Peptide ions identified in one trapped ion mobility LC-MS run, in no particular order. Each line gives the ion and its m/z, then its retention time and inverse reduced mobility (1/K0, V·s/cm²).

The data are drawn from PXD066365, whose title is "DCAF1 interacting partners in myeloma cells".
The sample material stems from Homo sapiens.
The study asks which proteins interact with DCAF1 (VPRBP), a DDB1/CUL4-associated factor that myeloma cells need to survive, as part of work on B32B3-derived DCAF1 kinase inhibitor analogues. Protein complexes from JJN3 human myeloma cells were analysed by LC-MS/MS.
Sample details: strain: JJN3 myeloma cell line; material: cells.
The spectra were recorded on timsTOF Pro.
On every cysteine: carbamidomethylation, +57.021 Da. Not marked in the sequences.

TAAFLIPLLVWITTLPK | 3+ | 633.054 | 119.2 min | 0.947
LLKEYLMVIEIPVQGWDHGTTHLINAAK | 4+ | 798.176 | 103.8 min | 1.014
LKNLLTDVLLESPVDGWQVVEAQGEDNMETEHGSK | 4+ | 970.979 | 107.9 min | 1.090
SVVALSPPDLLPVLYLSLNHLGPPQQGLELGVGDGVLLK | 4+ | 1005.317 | 118.7 min | 1.170
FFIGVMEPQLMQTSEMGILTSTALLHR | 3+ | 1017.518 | 113.6 min | 1.159
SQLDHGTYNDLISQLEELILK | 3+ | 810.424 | 117.1 min | 0.938
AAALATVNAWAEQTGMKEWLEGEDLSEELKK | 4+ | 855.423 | 107.1 min | 1.041
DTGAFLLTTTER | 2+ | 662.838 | 76.4 min | 0.931
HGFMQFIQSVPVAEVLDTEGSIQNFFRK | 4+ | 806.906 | 114.1 min | 1.008
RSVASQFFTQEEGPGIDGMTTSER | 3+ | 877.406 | 82.1 min | 0.969
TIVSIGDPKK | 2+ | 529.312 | 40.0 min | 0.850
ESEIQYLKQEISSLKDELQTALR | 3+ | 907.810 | 111.9 min | 1.080
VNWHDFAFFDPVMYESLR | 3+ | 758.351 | 110.3 min | 0.901
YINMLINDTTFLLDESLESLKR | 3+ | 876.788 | 115.8 min | 1.065
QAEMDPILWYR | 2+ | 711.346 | 92.7 min | 0.960
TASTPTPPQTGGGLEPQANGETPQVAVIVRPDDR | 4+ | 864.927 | 81.7 min | 1.019
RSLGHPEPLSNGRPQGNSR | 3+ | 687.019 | 108.9 min | 0.869
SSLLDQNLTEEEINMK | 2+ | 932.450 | 87.0 min | 1.119
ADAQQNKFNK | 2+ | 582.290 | 11.2 min | 0.895
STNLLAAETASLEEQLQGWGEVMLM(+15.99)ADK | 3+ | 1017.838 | 118.8 min | 1.194
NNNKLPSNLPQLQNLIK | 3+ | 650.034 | 87.9 min | 0.832
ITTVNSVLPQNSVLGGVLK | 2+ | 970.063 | 96.9 min | 1.157
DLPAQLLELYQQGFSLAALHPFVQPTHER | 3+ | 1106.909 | 115.1 min | 1.220
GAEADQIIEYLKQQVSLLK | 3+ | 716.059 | 110.7 min | 0.940
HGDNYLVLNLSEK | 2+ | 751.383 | 70.1 min | 1.008
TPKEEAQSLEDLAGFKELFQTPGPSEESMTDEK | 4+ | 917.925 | 100.1 min | 1.017
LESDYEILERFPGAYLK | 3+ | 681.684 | 97.9 min | 0.861
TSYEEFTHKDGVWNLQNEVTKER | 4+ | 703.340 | 74.2 min | 0.905
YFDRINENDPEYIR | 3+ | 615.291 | 65.6 min | 0.836
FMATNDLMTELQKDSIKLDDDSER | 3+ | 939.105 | 96.0 min | 1.024
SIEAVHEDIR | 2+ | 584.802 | 41.0 min | 0.901
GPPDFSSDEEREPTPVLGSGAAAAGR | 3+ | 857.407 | 69.5 min | 0.917
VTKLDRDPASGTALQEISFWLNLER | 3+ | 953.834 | 108.4 min | 1.000
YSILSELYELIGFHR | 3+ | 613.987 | 116.2 min | 0.881